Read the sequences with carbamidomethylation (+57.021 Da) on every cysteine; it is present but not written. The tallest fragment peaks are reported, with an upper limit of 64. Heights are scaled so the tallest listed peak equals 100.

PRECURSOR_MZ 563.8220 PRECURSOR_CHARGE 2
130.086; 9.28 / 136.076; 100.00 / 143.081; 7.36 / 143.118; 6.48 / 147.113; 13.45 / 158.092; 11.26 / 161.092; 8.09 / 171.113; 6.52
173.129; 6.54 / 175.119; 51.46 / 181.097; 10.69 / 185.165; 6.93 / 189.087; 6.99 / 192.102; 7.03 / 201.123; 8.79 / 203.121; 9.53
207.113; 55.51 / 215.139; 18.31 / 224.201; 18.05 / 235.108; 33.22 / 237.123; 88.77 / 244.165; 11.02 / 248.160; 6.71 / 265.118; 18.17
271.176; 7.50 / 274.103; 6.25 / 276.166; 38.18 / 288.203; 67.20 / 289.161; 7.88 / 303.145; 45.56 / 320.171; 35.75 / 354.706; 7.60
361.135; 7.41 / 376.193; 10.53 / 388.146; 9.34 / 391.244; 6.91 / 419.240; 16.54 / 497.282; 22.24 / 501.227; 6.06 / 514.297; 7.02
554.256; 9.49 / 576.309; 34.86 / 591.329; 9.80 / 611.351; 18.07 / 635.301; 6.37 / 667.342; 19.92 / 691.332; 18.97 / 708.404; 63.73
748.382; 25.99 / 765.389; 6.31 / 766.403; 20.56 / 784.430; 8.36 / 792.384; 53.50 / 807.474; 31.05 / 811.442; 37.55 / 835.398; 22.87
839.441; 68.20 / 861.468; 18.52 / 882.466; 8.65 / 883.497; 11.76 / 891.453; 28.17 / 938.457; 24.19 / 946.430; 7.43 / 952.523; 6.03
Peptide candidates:
#1 YRVPPPEIR: 0.99
Source protein: Probable glutamyl endopeptidase, chloroplastic (KK1_030772, A0A151RYR0) | Position in protein: 91-99 | Organism: Cajanus cajan | Stretches of unproven order: Y1-R2, P6-E7
Peaks accounted for: [(175.12, "y1"), (288.20, "y2"), (514.30, "y4"), (611.35, "y5"), (708.40, "y6"), (354.71, "y6^2"), (807.47, "y7"), (320.17, "b2"), (419.24, "b3"), (839.44, "b7"), (952.52, "b8"), (158.09, "y1-NH3"), (271.18, "y2-NH3"), (303.15, "b2-NH3"), (391.24, "a3"), (811.44, "a7"), (136.08, "imm Y")]
Apparently also in the isolation window: AYVTDSLSGGR [z=2] - b2 235.11, y3 289.16, y4 376.19, y6 576.31, y7 691.33, y8 792.38, y9 891.45

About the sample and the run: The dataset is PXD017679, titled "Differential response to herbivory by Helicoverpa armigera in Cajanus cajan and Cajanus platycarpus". Taxonomy: Cajanus cajan. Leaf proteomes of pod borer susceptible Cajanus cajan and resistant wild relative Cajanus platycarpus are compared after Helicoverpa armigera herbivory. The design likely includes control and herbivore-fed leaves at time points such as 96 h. Sample conditions: material: leaf. The protease used was trypsin. Measurements were performed with Q Exactive HF as the instrument.